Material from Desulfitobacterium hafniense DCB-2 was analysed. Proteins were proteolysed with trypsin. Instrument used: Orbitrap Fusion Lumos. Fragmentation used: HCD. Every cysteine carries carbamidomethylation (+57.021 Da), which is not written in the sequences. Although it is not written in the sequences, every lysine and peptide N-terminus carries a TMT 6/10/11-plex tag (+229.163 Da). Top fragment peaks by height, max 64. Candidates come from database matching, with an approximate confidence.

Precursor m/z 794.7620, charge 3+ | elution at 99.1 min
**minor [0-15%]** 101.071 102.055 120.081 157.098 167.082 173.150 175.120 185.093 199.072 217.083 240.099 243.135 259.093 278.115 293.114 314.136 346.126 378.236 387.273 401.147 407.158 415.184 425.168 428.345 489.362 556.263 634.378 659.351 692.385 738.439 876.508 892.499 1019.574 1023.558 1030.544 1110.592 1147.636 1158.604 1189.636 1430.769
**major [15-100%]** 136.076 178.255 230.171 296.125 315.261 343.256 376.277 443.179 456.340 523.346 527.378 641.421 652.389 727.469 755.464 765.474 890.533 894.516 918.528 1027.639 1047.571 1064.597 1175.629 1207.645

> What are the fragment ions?
imm(Q) 101.071 | imm(E) 102.055 | imm(F) 120.081 | imm(Y) 136.076 | internal PS-CO 157.098 | internal PS-H2O 167.082 | internal PS 185.093 | internal SE-H2O 199.072 | internal SE 217.083 | intact tag 230.171 | internal EI 243.135 | internal EE 259.093 | internal NY 278.115 | internal YE 293.114 | internal PSE-H2O 296.125 | internal PSE 314.136 | a(1)+ 315.261 | b(1)+ 343.256 | internal SEE 346.126 | y(1)+ 376.277 | internal NYE 407.158 | a(2)+ 428.345 | internal PSEE 443.179 | b(2)+ 456.340 | y(2)+ 523.346 | b(3)+ 527.378 | internal PSEEI 556.263 | y(3)-H2O+ 634.378 | b(4)+ 641.421 | y(3)+ 652.389 | y(9)-H2O++ 659.351 | a(5)+ 727.469 | b(5)-NH3+ 738.439 | b(5)+ 755.464 | y(4)+ 765.474 | y(5)-H2O+ 876.508 | a(6)+ 890.533 | y(5)+ 894.516 | b(6)+ 918.528 | a(7)+ 1019.574 | y(6)+ 1023.558 | b(7)-NH3+ 1030.544 | b(7)+ 1047.571 | y(7)+ 1110.592 | a(8)+ 1147.636 | b(8)-NH3+ 1158.604 | b(8)+ 1175.629 | y(8)-H2O+ 1189.636 | y(8)+ 1207.645

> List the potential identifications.
LLANNYEQPSEEIEFK
How sure: very high, 99%

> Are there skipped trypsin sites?
Missed cleavages: none.

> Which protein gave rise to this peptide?
Sigma54 specific transcriptional regulator, Fis family (Dhaf_1014, B8FYI7), residues 263 to 278.